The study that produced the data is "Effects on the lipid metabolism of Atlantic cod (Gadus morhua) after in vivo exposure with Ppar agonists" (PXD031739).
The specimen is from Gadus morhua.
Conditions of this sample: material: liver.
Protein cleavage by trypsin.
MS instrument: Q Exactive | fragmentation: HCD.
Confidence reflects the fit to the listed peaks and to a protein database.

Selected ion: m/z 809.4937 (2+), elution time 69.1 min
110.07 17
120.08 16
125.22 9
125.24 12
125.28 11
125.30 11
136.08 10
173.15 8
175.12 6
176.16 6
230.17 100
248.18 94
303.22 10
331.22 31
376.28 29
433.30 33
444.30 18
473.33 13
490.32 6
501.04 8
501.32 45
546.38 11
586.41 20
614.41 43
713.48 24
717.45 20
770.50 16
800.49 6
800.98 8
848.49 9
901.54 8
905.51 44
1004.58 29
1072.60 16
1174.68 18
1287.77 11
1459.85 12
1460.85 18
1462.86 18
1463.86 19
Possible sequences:
  [+229.1629]-TLGIVGMGNIGK[+229.1629] (99%)
Mods: a TMT 6/10/11-plex tag on the N-terminus and a TMT 6/10/11-plex tag on K12
Elemental formula: C66[13C]8H130N16[15N]2O19S
Calculated monoisotopic mass: 1616.9689 Da
Explained intensity: 66%
Species: Gadus morhua
Precursor neutral mass: 1616.973 Da
Stretches of unproven order: G8-N9
Annotation: 230.17: tag ion, 303.22: a1, 331.22: b1, 376.28: y1, 433.30: y2, 444.30: b2, 473.33: a3, 501.32: b3, 546.38: y3, 586.41: a4, 614.41: b4, 713.48: b5, 717.45: y5, 770.50: b6, 800.49: precursor-H2O²⁺, 800.98: precursor-NH3²⁺, 848.49: y6, 901.54: b7, 905.51: y7, 1004.58: y8, 1072.60: b9, 1174.68: y10, 1287.77: y11